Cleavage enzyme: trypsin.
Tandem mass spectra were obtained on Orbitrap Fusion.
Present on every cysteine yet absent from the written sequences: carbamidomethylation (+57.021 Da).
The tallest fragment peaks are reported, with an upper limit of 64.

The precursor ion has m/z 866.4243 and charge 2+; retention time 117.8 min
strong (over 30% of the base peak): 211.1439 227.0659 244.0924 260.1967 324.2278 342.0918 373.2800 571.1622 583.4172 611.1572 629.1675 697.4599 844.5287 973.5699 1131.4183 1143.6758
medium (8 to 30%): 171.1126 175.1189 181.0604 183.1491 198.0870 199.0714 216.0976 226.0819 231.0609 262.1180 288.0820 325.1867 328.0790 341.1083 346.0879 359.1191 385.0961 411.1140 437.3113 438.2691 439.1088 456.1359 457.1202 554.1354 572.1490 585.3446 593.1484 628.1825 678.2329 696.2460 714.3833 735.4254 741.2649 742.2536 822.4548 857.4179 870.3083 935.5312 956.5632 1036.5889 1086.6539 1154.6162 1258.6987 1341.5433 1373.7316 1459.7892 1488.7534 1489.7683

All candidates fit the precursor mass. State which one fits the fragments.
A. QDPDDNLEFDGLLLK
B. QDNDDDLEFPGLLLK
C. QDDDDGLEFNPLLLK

QDDDDGLEFNPLLLK, listed as C. Matched b and y ions per candidate: 4 for A, 4 for B and 13 for C.

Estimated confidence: 99%
Peak labels: 183.1491 -> PL-CO internal, 211.1439 -> PL internal, 216.0976 -> a2, 226.0819 -> b2-H2O, 227.0659 -> b2-NH3, 231.0609 -> DD internal, 244.0924 -> b2, 260.1967 -> y2, 262.1180 -> FN internal, 288.0820 -> DDG internal, 324.2278 -> PLL internal, 325.1867 -> NPL internal, 341.1083 -> b3-H2O, 342.0918 -> b3-NH3, 346.0879 -> DDD internal, 359.1191 -> b3, 373.2800 -> y3, 437.3113 -> PLLL internal, 438.2691 -> NPLL internal, 456.1359 -> b4-H2O, 457.1202 -> b4-NH3, 571.1622 -> b5-H2O, 572.1490 -> b5-NH3, 583.4172 -> y5, 628.1825 -> b6-H2O, 629.1675 -> b6-NH3, 697.4599 -> y6, 741.2649 -> b7-H2O, 742.2536 -> b7-NH3, 844.5287 -> y7, 857.4179 -> parent-H2O²⁺, 870.3083 -> b8-H2O, 973.5699 -> y8, 1086.6539 -> y9, 1131.4183 -> b10-H2O, 1143.6758 -> y10, 1258.6987 -> y11, 1373.7316 -> y12, 1488.7534 -> y13, 1489.7683 -> y13 M+1
Likely also present: AVALGAQHILLGDAEIVAAGGQENMTLSPHAAALR (4+), giving 171.1126 -> b2, 175.1189 -> y1, 735.4254 -> y7, 822.4548 -> y8, 1036.5889 -> y10, 1459.7892 -> b15